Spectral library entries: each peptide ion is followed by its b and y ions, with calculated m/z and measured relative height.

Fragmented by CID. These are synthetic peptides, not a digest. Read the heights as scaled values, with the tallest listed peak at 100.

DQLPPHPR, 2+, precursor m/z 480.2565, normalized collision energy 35
175.119 1 y1
244.093 53 b2
253.645 1 y4++
272.172 10 y2
302.172 19 y5++
357.177 23 b3
358.714 8 y6++
393.201 1 b7++
409.231 1 y3
422.743 10 y7++
454.230 1 b4
506.283 7 y4
551.282 1 b5
603.336 100 y5
688.341 11 b6
716.420 15 y6
785.394 1 b7
844.479 1 y7

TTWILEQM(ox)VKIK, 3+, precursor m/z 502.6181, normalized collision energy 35
147.113 1 y1
203.103 8 b2
244.184 1 y4++
260.197 1 y2
317.701 1 y5++
381.731 2 y6++
388.292 2 y3
389.182 3 b3
446.252 4 y7++
487.360 5 y4
502.794 1 y8++
559.336 13 y9++
615.350 3 b5
623.829 3 b10++
634.396 1 y5
652.376 100 y10++
680.371 2 b11++
702.900 3 y11++
744.393 1 b6
762.454 4 y6
872.451 1 b7
891.497 1 y7
1004.581 1 y8
1019.487 1 b8
1246.650 1 b10
1303.744 1 y10

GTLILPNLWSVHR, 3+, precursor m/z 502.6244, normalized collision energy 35
156.593 1 y2++
159.076 3 b2
175.119 1 y1
206.127 1 y3++
249.643 1 y4++
272.160 4 b3
312.178 1 y2
342.682 2 y5++
385.245 10 b4
399.224 1 y6++
411.246 1 y3
456.246 1 y7++
498.278 3 y4
498.329 3 b5
504.772 5 y8++
561.314 41 y9++
595.381 1 b6
617.856 100 y10++
666.377 1 b12++
674.398 71 y11++
684.358 4 y5
709.424 1 b7
797.442 1 y6
822.508 1 b8
911.485 1 y7
1008.537 1 y8
1008.588 1 b9
1121.621 1 y9

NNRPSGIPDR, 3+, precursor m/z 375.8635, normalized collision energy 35
175.119 6 y1
194.103 37 y3++
229.093 4 b2
241.627 1 b4++
250.645 1 y4++
279.156 1 y5++
285.143 2 b5++
290.146 4 y2
313.654 1 b6++
370.196 11 b7++
385.194 3 b3
387.199 100 y3
418.722 1 b8++
449.249 19 y8++
476.236 1 b9++
482.247 1 b4
500.283 1 y4
506.270 12 y9++
557.304 2 y5
569.279 1 b5
626.300 7 b6
644.336 1 y6
739.385 8 b7
741.389 1 y7

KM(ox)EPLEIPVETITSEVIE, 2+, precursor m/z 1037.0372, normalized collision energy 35
360.213 1 y3
405.180 1 b3
489.255 1 y4
502.233 1 b4
527.286 1 b9++
576.288 1 y5
591.807 1 b10++
615.317 3 b5
642.331 1 b11++
677.335 2 y6
698.873 2 b12++
744.360 15 b6
749.397 3 b13++
790.419 2 y7
792.913 1 b14++
857.434 100 b15++
857.444 100 b7
891.467 3 y8
906.969 56 b16++
954.496 12 b8
963.511 36 b17++
1020.510 3 y9
1053.565 5 b9
1119.578 1 y10
1182.608 9 b10
1216.631 41 y11
1283.655 3 b11
1329.715 8 y12
1396.739 9 b12
1458.757 1 y13
1497.787 5 b13
1571.841 1 y14
1584.819 2 b14
1668.894 2 y15
1713.862 3 b15
1797.937 1 y16
1812.930 2 b16
1944.972 1 y17

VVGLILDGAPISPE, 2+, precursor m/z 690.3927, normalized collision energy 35
199.144 1 b2
245.113 48 y2
256.166 1 b3
332.145 29 y3
369.250 3 b4
445.229 1 y4
482.334 10 b5
542.282 88 y5
595.418 15 b6
613.319 4 y6
670.341 9 y7
710.445 9 b7
767.466 4 b8
785.368 16 y8
838.503 83 b9
898.452 17 y9
935.556 1 b10
1011.536 4 y10
1048.640 50 b11
1124.620 1 y11
1135.672 100 b12
1181.641 1 y12
1232.725 1 b13